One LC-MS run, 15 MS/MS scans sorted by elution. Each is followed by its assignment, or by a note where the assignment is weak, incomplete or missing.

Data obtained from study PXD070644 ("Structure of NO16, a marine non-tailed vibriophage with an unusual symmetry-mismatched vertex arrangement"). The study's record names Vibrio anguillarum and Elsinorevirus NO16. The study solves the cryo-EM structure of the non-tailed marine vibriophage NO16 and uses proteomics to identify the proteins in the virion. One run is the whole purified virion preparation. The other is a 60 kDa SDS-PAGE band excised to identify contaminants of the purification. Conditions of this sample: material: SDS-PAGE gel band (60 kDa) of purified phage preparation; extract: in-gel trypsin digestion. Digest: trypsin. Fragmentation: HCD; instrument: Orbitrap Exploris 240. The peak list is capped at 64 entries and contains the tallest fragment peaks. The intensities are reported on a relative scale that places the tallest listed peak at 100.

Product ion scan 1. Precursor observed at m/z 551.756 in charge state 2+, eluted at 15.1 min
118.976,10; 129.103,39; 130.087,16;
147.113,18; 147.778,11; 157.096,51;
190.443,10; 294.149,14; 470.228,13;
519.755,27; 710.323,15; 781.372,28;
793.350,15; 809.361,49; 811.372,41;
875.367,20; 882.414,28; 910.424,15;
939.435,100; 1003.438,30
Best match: VGATTEVEM[+15.9949]K, carrying a sodium ion in place of a proton (+21.982 Da) at an undetermined site
Estimated probability: 90%
Other possibilities: none in contention
Neutral mass: 1101.497 Da
Assignments: 939.435 -> y9-64, 157.096 -> b2, 809.361 -> b8, 129.103 -> a2, 1003.438 -> y9, 882.414 -> y8-64, 781.372 -> a8, 519.755 -> parent-64^2, 875.367 -> y7, 147.113 -> y1, 130.087 -> y1-17, 294.149 -> y2

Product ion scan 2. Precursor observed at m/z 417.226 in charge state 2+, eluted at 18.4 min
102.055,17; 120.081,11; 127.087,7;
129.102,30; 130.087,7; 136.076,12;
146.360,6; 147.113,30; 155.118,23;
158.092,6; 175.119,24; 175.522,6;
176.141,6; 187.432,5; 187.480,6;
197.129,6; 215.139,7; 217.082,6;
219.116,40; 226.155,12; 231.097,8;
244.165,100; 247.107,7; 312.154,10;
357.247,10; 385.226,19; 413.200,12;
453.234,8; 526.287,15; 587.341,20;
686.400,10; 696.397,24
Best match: M[+15.9949]VTELPK
Estimated probability: 99%
Other possibilities: none in contention
Backbone bonds with an ion: 5 of 6
Neutral mass: 832.437 Da
Cleavage: one end was not made by the enzyme
Stretches of unproven order: T3-E4
Assignments: 244.165 -> y2, 219.116 -> a2, 129.102 -> y1-18, 147.113 -> y1, 587.341 -> y5, 385.226 -> parent-64^2, 102.055 -> imm. E, 526.287 -> b5-64, 226.155 -> y2-18, 413.200 -> b4-64, 686.400 -> y6, 357.247 -> y3, 231.097 -> internal TE, 130.087 -> y1-17, 247.107 -> b2

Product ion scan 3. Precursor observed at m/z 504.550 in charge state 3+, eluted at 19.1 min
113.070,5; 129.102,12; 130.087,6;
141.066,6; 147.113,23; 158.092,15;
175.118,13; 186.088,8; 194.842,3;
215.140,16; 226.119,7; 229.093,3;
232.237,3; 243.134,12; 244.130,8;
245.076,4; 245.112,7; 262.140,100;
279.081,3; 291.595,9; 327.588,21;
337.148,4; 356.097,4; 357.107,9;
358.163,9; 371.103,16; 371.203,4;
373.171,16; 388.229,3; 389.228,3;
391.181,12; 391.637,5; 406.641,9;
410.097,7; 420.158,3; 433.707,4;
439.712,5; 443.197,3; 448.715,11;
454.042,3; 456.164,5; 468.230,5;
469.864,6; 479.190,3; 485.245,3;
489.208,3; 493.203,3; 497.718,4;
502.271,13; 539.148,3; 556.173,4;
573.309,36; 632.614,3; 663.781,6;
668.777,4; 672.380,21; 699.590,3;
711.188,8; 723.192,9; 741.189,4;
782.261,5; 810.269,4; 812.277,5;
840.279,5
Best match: NAGEEDSVVANNVR with a calcium ion in place of two protons (+37.947 Da) (unlocalised)
Estimated probability: 90%
Other possibilities: none in contention
Neutral mass: 1510.628 Da
Assignments: 573.309 -> y5, 672.380 -> y6, 158.092 -> a2, 502.271 -> y4, 175.118 -> y1, 723.192 -> b7-18, 186.088 -> b2, 410.097 -> b4, 663.781 -> y12^2, 840.279 -> b8, 371.203 -> y3-17, 741.189 -> b7, 388.229 -> y3, 485.245 -> y4-17, 539.148 -> b5

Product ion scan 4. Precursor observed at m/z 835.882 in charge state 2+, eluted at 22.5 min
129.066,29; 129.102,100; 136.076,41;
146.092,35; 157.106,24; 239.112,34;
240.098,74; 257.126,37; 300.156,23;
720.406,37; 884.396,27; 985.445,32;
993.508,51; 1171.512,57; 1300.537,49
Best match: QQIEDATSDYDKEK via the M+1 peak
Estimated probability: 90%
Other possibilities: none in contention
Backbone bonds with an ion: 5 of 13
Neutral mass: 1669.749 Da (M+1 peak)
Stretches of unproven order: D5-A6, S8-K14
Assignments: 129.102 -> y1-18, 240.098 -> b2-17, 1171.512 -> y10, 1300.537 -> y11, 136.076 -> imm. Y, 257.126 -> b2, 239.112 -> b2-18, 985.445 -> y8, 884.396 -> y7

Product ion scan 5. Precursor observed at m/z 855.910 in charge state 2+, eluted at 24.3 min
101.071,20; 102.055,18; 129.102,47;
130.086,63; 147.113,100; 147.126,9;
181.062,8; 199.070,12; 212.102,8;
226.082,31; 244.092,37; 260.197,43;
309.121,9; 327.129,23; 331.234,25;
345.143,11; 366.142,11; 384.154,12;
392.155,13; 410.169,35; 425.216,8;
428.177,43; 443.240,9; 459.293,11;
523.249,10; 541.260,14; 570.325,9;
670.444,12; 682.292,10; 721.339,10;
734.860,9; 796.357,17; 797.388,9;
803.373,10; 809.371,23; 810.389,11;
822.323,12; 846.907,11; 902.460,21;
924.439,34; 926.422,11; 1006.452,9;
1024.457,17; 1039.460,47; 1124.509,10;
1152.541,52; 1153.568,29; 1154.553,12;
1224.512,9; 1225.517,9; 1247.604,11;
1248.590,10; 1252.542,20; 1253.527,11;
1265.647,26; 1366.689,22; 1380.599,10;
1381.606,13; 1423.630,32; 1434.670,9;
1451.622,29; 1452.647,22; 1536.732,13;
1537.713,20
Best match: ENTTIIDGAGEEQAIK + a sodium ion in place of a proton (+21.982 Da) (site open)
Estimated probability: 90%
Other possibilities: none in contention
Neutral mass: 1709.805 Da
Assignments: 147.113 -> y1, 130.086 -> y1-17, 1152.541 -> y11, 129.102 -> y1-18, 1039.460 -> y10, 260.197 -> y2, 428.177 -> b4-18, 244.092 -> b2, 1423.630 -> a14, 226.082 -> b2-18, 1451.622 -> b14, 1265.647 -> y12, 331.234 -> y3, 327.129 -> b3-18, 809.371 -> b7, 1366.689 -> y13, 902.460 -> y9, 101.071 -> imm. Q, 1252.542 -> b12, 102.055 -> a1, 541.260 -> b5-18, 1381.606 -> b13 M+1, 345.143 -> b3, 846.907 -> parent-18^2, 1247.604 -> y12-18, 459.293 -> y4, 1248.590 -> y12-17, 1380.599 -> b13, 570.325 -> y5-18

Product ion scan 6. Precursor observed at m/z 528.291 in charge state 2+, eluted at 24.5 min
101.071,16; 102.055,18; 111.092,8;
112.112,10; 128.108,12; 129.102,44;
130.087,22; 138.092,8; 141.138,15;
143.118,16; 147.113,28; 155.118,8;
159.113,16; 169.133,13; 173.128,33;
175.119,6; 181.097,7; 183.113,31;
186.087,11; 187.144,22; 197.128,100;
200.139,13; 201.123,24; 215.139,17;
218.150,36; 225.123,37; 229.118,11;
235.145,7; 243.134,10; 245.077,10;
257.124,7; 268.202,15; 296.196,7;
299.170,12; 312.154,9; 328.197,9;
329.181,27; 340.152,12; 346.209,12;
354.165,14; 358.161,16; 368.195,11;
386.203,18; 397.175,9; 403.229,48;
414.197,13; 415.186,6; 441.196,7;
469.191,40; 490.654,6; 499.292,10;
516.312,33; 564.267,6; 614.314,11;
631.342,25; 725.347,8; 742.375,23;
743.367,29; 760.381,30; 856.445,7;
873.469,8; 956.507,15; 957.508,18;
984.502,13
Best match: VT[-18.0106]LEDLGQAK
Estimated probability: 85%
Other possibilities: VTLE[-18.0106]DLGQAK, probability 5%
Backbone bonds with an ion: 9 of 9
Neutral mass: 1054.567 Da
Stretches of unproven order: none
Assignments for the first candidate: 197.128 -> internal T[-18.0106]L, 403.229 -> y4, 129.102 -> y1-18, 225.123 -> internal LE-18, 218.150 -> y2, 516.312 -> y5, 183.113 -> b2, 760.381 -> y7, 743.367 -> y7-17, 147.113 -> y1, 329.181 -> y3-17, 631.342 -> y6, 201.123 -> y2-17, 742.375 -> y7-18, 130.087 -> y1-17, 102.055 -> imm. E, 386.203 -> y4-17, 957.508 -> y9 M+1, 215.139 -> internal LE-28, 101.071 -> imm. Q, 358.161 -> internal LED, 956.507 -> y9, 268.202 -> a3, 414.197 -> internal DLGQ, 169.133 -> internal T[-18.0106]L-28, 200.139 -> y2-18, 340.152 -> internal LED-18, 346.209 -> y3, 299.170 -> internal LGQ, 614.314 -> y6-17, 229.118 -> internal DL, 186.087 -> internal GQ, 243.134 -> internal LE, 245.077 -> internal ED, 499.292 -> y5-17, 328.197 -> y3-18, 155.118 -> a2, 873.469 -> y8, 856.445 -> y8-17, 441.196 -> internal T[-18.0106]LED, 296.196 -> b3, 257.124 -> internal GQA

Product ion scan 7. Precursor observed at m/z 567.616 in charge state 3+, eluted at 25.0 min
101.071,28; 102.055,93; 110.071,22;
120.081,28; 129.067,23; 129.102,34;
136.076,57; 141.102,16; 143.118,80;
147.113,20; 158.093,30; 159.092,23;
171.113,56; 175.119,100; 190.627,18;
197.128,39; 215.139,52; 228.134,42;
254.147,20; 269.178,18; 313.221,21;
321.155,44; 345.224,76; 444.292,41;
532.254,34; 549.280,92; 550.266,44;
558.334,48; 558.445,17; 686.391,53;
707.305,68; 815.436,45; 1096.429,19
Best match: VAGLEGDNEEQNVGIR via the M+1 peak
Estimated probability: 99%
Other possibilities: none in contention
Backbone bonds with an ion: 8 of 15
Neutral mass: 1699.826 Da (M+1 peak)
Stretches of unproven order: V1-A2, L4-E9, G14-I15
Assignments: 175.119 -> y1, 102.055 -> imm. E, 143.118 -> a2, 345.224 -> y3, 171.113 -> b2, 686.391 -> y6, 558.334 -> y5, 815.436 -> y7, 228.134 -> b3, 444.292 -> y4, 158.093 -> y1-17, 101.071 -> imm. Q, 129.067 -> internal AG

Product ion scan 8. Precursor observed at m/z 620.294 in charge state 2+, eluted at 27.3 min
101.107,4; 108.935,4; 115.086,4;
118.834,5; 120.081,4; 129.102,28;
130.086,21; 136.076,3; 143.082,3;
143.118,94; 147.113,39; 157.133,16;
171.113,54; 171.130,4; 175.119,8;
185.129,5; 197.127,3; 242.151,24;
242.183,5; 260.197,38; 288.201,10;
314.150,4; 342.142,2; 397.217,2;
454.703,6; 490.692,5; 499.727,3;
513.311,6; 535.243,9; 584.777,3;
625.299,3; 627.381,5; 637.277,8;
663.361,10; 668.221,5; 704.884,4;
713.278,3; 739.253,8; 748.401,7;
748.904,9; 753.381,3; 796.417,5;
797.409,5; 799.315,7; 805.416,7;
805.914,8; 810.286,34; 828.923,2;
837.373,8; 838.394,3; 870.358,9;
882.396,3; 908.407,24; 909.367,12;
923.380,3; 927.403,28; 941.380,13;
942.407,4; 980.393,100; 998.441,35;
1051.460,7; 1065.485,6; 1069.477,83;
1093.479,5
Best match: AVAAGMNPMDLK and a sodium ion in place of a proton (+21.982 Da), position not fixed by the fragments
Estimated probability: 90%
Other possibilities: none in contention
Neutral mass: 1238.573 Da
Assignments: 980.393 -> b10, 143.118 -> a2, 1069.477 -> y10, 171.113 -> b2, 147.113 -> y1, 260.197 -> y2, 998.441 -> y9, 927.403 -> y8, 129.102 -> y1-18, 242.151 -> b3, 130.086 -> y1-17, 535.243 -> y10^2, 1051.460 -> y10-18, 1065.485 -> a11, 1093.479 -> b11, 115.086 -> internal AA-28, 101.107 -> imm. K, 143.082 -> internal AA, 625.299 -> y5, 584.777 -> y11^2, 499.727 -> y9^2

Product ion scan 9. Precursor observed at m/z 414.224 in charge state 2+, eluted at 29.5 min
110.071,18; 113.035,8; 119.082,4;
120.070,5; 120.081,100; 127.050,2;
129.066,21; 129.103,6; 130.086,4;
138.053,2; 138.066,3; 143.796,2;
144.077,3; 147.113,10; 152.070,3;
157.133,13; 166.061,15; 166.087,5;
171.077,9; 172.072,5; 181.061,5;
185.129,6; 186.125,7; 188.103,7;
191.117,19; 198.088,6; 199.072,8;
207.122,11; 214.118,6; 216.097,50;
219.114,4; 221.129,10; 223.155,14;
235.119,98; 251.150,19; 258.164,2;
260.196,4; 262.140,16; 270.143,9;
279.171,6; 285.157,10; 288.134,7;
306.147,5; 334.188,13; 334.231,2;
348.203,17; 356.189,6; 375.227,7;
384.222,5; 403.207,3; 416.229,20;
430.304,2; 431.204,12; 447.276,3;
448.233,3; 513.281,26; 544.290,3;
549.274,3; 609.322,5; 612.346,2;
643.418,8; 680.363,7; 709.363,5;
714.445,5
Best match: TNVPHIF
Estimated probability: 98%
Other possibilities: none in contention
Backbone bonds with an ion: 5 of 6
Neutral mass: 826.433 Da
Cleavage: one end was not made by the enzyme
Stretches of unproven order: T1-N2
Assignments: 120.081 -> imm. F, 216.097 -> b2, 513.281 -> y4, 416.229 -> y3, 110.071 -> imm. H, 348.203 -> internal PHI, 334.188 -> internal VPH, 199.072 -> b2-17, 188.103 -> a2, 279.171 -> y2, 198.088 -> b2-18, 166.087 -> y1, 709.363 -> y6-17, 549.274 -> b5, 448.233 -> internal NVPH, 612.346 -> y5

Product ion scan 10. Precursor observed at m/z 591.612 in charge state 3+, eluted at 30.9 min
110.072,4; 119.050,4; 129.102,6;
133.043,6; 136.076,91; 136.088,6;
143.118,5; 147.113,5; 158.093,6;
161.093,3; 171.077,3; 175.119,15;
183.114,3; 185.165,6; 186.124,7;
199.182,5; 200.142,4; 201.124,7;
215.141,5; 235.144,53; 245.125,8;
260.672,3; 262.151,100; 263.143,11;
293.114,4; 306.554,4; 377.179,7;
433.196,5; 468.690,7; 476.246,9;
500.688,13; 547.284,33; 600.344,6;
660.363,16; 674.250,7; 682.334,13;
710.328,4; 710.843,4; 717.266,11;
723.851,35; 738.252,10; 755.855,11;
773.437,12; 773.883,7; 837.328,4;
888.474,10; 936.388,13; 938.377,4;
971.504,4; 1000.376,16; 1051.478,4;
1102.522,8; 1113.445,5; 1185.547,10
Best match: no peptide assigned
Neutral mass: 1771.814 Da

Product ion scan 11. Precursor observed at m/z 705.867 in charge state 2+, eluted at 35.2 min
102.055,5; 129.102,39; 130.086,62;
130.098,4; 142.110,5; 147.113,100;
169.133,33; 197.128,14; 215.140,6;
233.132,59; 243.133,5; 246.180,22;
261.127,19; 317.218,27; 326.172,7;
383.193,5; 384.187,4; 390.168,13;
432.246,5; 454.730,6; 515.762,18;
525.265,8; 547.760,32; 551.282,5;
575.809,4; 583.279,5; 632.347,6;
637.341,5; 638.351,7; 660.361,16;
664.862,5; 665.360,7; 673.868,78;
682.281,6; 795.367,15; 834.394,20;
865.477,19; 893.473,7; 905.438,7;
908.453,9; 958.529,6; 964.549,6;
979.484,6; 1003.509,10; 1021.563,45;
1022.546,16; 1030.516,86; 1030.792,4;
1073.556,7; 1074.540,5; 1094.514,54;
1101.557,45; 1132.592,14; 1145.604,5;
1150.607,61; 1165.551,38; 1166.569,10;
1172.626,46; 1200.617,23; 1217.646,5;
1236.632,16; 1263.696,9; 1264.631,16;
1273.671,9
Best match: no confident match
Neutral mass: 1409.719 Da

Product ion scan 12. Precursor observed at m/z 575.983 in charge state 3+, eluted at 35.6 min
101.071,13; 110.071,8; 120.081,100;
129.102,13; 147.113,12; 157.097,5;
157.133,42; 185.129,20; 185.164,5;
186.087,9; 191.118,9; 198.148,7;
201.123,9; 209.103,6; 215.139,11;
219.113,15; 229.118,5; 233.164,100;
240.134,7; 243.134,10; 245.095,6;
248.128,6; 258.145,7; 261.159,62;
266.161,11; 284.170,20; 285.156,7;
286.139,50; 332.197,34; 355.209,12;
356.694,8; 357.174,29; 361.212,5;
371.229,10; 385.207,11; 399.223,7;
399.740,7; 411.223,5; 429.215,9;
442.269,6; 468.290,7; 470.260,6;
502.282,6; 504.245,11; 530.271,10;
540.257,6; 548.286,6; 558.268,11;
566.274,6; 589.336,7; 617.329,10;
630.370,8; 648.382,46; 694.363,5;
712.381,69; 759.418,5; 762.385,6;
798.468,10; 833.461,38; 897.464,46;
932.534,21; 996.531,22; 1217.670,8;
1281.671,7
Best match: IFAIGDIVGQPM[+15.9949]LAHK
Estimated probability: 99%
Other possibilities: none in contention
Backbone bonds with an ion: 11 of 15
Neutral mass: 1724.927 Da
Cleavage: one end was not made by the enzyme
Stretches of unproven order: I1-F2, G5-D6, G9-Q10, P11-M12
Assignments: 120.081 -> imm. F, 233.164 -> a2, 712.381 -> y6, 261.159 -> b2, 286.139 -> internal IGD, 897.464 -> y8, 648.382 -> y6-64, 157.133 -> internal AI-28, 833.461 -> y8-64, 332.197 -> b3, 357.174 -> internal AIGD, 996.531 -> y9, 932.534 -> y9-64, 185.129 -> internal AI, 284.170 -> y2, 219.113 -> internal FA, 101.071 -> imm. Q, 129.102 -> y1-18, 355.209 -> y3, 147.113 -> y1, 385.207 -> internal GDIV, 266.161 -> y2-18, 617.329 -> b6, 201.123 -> internal DI-28, 191.118 -> internal FA-28, 429.215 -> internal PM[+15.9949]LA, 186.087 -> internal GQ, 1217.670 -> y12-64, 110.071 -> imm. H, 356.694 -> y6^2, 589.336 -> a6, 285.156 -> internal VGQ, 399.223 -> internal IGDI, 1281.671 -> y12, 468.290 -> y4, 209.103 -> internal AH, 566.274 -> internal PM[+15.9949]LAH, 245.095 -> internal PM[+15.9949], 157.097 -> internal VG, 229.118 -> internal DI

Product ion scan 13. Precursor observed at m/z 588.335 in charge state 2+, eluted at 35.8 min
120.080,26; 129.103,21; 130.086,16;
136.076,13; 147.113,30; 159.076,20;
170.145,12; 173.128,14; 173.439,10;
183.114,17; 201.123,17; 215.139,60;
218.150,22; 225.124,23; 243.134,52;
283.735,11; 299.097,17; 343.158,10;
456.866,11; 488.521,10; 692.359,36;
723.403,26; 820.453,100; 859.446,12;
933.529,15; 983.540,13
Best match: ELLPALEAVAK, carrying a sodium ion in place of a proton (+21.982 Da) at an undetermined site
Estimated probability: 90%
Other possibilities: none in contention
Neutral mass: 1174.655 Da
Assignments: 820.453 -> y8, 215.139 -> a2, 243.134 -> b2, 147.113 -> y1, 723.403 -> y7, 225.124 -> b2-18, 218.150 -> y2, 129.103 -> y1-18, 201.123 -> y2-17, 130.086 -> y1-17, 933.529 -> y9, 859.446 -> b8

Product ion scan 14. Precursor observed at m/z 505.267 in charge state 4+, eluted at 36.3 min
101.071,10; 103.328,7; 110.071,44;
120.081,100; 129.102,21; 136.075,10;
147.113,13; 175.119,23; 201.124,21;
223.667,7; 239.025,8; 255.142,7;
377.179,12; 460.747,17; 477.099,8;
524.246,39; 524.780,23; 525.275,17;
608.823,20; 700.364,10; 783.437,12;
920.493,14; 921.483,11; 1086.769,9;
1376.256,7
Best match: SLRPESLHQVSFLFSDR
Estimated probability: 90%
Other possibilities: none in contention
Backbone bonds with an ion: 7 of 16
Neutral mass: 2017.039 Da
Cleavage: one end was not made by the enzyme
Stretches of unproven order: S1-L2, R3-L7, V10-L13, S15-D16
Assignments: 120.081 -> imm. F, 110.071 -> imm. H, 524.246 -> y4, 524.780 -> b9^2, 175.119 -> y1, 201.124 -> b2, 608.823 -> b11-18^2, 460.747 -> b8^2, 920.493 -> b8, 377.179 -> y3, 783.437 -> b7, 101.071 -> imm. Q

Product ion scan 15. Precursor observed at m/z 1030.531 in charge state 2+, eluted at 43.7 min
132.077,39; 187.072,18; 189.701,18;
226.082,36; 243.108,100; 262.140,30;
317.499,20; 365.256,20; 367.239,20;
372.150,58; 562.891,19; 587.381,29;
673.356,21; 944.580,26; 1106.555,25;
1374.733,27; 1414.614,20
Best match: NQEAGSVDLDSPFILLVDK
Estimated probability: 90%
Other possibilities: none in contention
Backbone bonds with an ion: 6 of 18
Neutral mass: 2059.047 Da
Cleavage: one end was not made by the enzyme
Stretches of unproven order: N1-Q2, A4-V7, D8-S11, P12-I14, L15-V17, D18-K19
Assignments: 243.108 -> b2, 372.150 -> b3, 226.082 -> b2-17, 262.140 -> y2, 587.381 -> y5, 1374.733 -> y12, 944.580 -> y8